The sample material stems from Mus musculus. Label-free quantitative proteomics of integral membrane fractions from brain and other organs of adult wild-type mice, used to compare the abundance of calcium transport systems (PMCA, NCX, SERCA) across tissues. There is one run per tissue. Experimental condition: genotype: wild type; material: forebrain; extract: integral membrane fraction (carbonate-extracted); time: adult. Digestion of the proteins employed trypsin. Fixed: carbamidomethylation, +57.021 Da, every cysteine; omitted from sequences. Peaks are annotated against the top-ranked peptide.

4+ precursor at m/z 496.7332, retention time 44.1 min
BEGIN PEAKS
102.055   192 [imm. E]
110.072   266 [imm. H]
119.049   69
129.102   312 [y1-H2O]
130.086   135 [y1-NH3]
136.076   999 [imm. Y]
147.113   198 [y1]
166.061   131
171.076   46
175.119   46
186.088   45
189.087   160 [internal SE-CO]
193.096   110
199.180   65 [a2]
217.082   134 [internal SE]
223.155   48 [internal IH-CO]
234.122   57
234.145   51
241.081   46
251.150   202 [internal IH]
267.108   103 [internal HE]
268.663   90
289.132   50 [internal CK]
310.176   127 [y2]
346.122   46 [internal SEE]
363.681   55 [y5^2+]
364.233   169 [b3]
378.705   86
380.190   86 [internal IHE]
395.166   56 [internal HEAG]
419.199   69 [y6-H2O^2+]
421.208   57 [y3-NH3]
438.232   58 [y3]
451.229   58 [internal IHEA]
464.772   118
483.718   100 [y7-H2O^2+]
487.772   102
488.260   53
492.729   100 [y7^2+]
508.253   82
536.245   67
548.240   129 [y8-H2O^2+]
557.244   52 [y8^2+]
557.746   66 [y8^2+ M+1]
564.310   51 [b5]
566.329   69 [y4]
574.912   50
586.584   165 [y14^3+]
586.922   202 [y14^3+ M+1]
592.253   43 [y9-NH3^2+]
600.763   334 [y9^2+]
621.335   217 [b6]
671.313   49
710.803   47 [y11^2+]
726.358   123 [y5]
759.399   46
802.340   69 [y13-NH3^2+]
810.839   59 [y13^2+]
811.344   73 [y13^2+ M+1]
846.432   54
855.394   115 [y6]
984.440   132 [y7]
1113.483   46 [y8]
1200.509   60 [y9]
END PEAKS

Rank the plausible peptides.
IIHEAGYSEEECKQYK
Estimated probability: 99%

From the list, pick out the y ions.
y1, y2, y3, y4, y5, y6, y7, y8, y9, y11, y13 and y14.